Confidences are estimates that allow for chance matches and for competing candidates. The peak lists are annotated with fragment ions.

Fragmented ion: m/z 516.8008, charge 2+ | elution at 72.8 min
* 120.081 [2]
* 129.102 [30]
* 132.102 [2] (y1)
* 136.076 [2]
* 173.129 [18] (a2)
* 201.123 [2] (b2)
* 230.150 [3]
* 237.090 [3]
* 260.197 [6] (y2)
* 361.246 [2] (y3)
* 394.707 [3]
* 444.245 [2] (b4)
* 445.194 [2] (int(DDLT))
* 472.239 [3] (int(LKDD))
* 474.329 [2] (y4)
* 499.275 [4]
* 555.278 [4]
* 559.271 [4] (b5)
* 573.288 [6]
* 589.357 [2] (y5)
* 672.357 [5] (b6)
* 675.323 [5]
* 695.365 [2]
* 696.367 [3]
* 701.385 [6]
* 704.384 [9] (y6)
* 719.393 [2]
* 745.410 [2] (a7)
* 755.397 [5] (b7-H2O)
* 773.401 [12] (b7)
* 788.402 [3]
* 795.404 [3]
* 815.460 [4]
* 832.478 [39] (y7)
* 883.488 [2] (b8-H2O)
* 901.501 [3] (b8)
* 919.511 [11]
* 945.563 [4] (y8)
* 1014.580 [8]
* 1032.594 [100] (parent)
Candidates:
  SLKDDLTKL (0.99)
PTMs: none
Theoretical neutral mass: 1031.5863 Da
Share of listed intensity explained: 69%
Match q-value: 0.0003
Observed mass: 1031.587 Da
Residues whose order the peaks leave open: none

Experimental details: Source species: Homo sapiens. Experimental condition: material: primary tumor tissue (colon); clinical group: colorectal adenocarcinoma; extract: HLA class I peptides (W6/32 immunoprecipitation). Proteolytic digestion was not part of the sample preparation. The instrument used was Orbitrap Ascend.